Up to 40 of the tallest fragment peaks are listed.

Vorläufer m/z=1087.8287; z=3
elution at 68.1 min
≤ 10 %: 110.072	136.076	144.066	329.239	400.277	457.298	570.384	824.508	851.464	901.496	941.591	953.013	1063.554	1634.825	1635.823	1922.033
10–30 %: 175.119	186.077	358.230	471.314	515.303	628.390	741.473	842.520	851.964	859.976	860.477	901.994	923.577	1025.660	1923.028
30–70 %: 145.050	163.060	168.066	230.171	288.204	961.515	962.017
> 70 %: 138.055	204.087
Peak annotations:
* 175.119 = y(1)+
* 288.204 = y(2)+
* 358.230 = b(1)+
* 457.298 = b(2)+
* 901.496 = y(8)-H2O+
* 138.055 = HexNAc fragment oxonium
* 144.066 = HexNAc fragment oxonium
* 168.066 = HexNAc-2H2O oxonium
* 186.077 = HexNAc-H2O oxonium
* 204.087 = HexNAc oxonium
* 859.976 = Y0++
* 961.515 = Y1++
* 1922.033 = Y1+
* 230.171 = whole tag
* 860.477 = Y0++ iso1
* 962.017 = Y1++ iso1
* 1923.028 = Y1+ iso1
Possible sequences:
1. [+229.1629]-QVN[+1540.5285]QTLANAFDIR picked at isotope +2 [0.90]
Modified residues: a TMT 6/10/11-plex tag on the N-terminus and an N-glycan of composition HexNAc2Hex7 on N3 | Formula: C130[13C]4H220N23[15N]O68 | Calculated mass: 3258.4599 Da | Explained intensity: 64% | Precursor neutral mass: 3260.464 Da (M+2 peak) | Stretches of unproven order: N3-D11

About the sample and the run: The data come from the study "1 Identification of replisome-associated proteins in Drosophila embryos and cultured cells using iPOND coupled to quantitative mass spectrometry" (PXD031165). The sample was taken from Drosophila melanogaster. Sample conditions: extract: iPOND streptavidin pull-down of EdU-labelled nascent chromatin; multiplexed conditions: EdU pulse and thymidine chase replicates. Protease for the digest: trypsin. Tandem mass spectra were obtained by HCD.